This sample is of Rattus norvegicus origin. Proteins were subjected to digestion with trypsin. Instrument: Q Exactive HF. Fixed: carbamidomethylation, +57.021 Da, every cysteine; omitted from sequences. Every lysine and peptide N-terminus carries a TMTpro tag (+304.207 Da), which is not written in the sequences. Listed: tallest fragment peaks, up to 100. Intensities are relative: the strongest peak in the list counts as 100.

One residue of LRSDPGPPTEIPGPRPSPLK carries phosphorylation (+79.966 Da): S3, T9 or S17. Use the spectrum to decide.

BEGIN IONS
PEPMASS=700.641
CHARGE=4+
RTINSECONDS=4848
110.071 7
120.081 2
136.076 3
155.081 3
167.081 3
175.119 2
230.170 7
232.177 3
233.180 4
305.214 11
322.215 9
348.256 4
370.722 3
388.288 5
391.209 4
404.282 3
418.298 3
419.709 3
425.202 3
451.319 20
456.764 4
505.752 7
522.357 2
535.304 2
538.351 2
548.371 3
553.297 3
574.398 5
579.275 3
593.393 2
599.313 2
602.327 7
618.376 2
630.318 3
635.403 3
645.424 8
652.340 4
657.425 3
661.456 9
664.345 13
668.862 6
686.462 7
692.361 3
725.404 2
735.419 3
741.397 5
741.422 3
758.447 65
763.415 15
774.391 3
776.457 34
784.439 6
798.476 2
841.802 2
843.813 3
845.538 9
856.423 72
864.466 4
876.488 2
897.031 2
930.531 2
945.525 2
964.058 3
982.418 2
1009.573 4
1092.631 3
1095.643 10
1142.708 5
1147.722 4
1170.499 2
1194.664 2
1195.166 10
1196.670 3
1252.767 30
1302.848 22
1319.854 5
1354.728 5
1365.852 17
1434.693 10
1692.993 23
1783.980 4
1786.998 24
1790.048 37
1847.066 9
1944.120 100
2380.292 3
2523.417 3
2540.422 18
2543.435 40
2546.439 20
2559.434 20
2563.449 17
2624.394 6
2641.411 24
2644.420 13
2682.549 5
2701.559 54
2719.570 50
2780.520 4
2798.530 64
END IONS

Agreement with b4 at 856.423, y14 at 1790.048 and y16 at 1944.120 is found for S3 but not for T9. Supporting ion data: b4 at 856.423, y14 at 1790.048 and y16 at 1944.120. Fit: S3, not S17. The site is S3: LRS[Phospho]DPGPPTEIPGPRPSPLK.

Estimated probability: 99%
Ions assigned:
int(PG): 155.081
cleaved tag: 305.214
b3-H3PO4++: 322.215
b1: 418.298
b4-H2O++: 419.709
int(PPTE): 425.202
y1: 451.319
b6-H3PO4++: 456.764
b6++: 505.752
b2: 574.398
int(PGPPTE): 579.275
y9-NH3++: 618.376
b15+++: 652.340
y3: 661.456
b10-H3PO4++: 668.862
b11-H3PO4++: 725.404
b3: 741.397
b4-H3PO4: 758.447
b11++: 774.391
y12++: 798.476
y5: 845.538
b4: 856.423
y16-NH3++: 964.058
b7-H3PO4: 1009.573
y9: 1252.767
y10: 1365.852
b10: 1434.693
y13: 1692.993
y14: 1790.048
y15: 1847.066
y16: 1944.120